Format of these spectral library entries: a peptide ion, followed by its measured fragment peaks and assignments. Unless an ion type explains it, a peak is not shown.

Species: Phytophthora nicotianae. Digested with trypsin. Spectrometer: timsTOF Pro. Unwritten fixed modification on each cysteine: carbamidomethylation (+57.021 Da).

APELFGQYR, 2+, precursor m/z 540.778
(321.154, 12) [y2-NH3]
(338.186, 18) [y2]
(340.189, 68) [int PEL]
(383.232, 33) [a4]
(411.225, 98) [b4]
(446.240, 11) [int LFGQ]
(466.247, 39) [y3]
(523.264, 476) [y4]
(558.295, 43) [b5]
(653.312, 28) [y5-NH3]
(670.333, 999) [y5]
(743.381, 18) [b7]
(783.417, 866) [y6]
(889.406, 11) [b8-NH3]
(912.463, 729) [y7]
(1009.514, 918) [y8]
Conf.: 99%

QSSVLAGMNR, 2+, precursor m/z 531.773
(285.119, 32) [b3-H2O]
(303.130, 38) [b3]
(384.189, 66) [b4-H2O]
(385.176, 126) [b4-NH3]
(402.201, 75) [b4]
(420.202, 22) [y3]
(460.201, 23) [y4-NH3]
(477.226, 336) [y4]
(497.270, 41) [b5-H2O]
(498.258, 128) [b5-NH3]
(548.263, 976) [y5]
(568.311, 47) [b6-H2O]
(625.339, 17) [b7-H2O]
(644.319, 34) [y6-NH3]
(661.348, 999) [y6]
(743.393, 13) [y7-NH3]
(760.417, 271) [y7]
(829.440, 19) [y8-H2O]
(847.449, 691) [y8]
(916.468, 24) [y9-H2O]
(934.482, 285) [y9]
Conf.: 99%